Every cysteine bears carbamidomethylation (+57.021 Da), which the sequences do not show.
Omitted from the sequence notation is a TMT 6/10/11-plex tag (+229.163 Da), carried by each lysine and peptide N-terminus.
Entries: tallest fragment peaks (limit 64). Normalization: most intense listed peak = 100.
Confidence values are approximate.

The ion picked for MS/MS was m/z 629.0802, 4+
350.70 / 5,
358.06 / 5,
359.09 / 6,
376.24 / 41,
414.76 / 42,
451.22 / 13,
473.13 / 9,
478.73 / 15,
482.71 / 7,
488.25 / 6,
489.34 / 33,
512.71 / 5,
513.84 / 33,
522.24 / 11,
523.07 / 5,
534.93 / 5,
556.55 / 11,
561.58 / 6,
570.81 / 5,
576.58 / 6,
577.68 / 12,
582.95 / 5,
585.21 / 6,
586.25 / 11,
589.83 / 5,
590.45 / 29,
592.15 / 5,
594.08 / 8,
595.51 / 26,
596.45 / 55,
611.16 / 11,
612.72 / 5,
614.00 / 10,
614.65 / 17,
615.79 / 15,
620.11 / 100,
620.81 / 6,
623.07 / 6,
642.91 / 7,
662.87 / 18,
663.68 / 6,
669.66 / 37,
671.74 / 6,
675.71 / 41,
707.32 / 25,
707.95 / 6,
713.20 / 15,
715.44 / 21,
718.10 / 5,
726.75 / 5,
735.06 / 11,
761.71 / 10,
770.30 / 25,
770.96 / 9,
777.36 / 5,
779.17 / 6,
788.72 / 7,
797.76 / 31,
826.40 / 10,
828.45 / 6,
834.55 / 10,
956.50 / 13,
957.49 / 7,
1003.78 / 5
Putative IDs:
#1 TAAELLQSQGS[Phospho]QAGGSQTLK, probability 0.90
#2 TAAELLQSQGSQAGGS[Phospho]QTLK, probability 0.05
Mods: phosphorylation on S11 | Elemental formula: C97[13C]8H180N27[15N]2O39P | Monoisotopic mass: 2512.2940 Da | Intensity explained: 29% | Source protein: Septin-6 (SEPTIN6, Q14141) | Location: 401-420 | Species: Homo sapiens | Measured neutral mass: 2512.292 Da
Fragment assignments, taking the likeliest candidate:
y(1): 376.24
b(6)(2+): 414.76
b(3): 473.13
y(2): 489.34
y(3): 590.45
y(11)-H2O(2+): 662.87
y(11)(2+): 671.74
b(5): 715.44
b(14)-H3PO4(2+): 777.36
b(13)(2+): 797.76
b(14)(2+): 826.40
b(6): 828.45
y(14)-H2O(2+): 834.55
b(7) or y(16)(2+): 956.50

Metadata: The material is from Homo sapiens. Recorded for this sample: material: liver biopsy; clinical group: chronic hepatitis C virus infection; treatment: before and after direct-acting antiviral therapy mixed in TMT plex. Instrument: Orbitrap Fusion. Fragment m/z values are accurate only to about 0.5.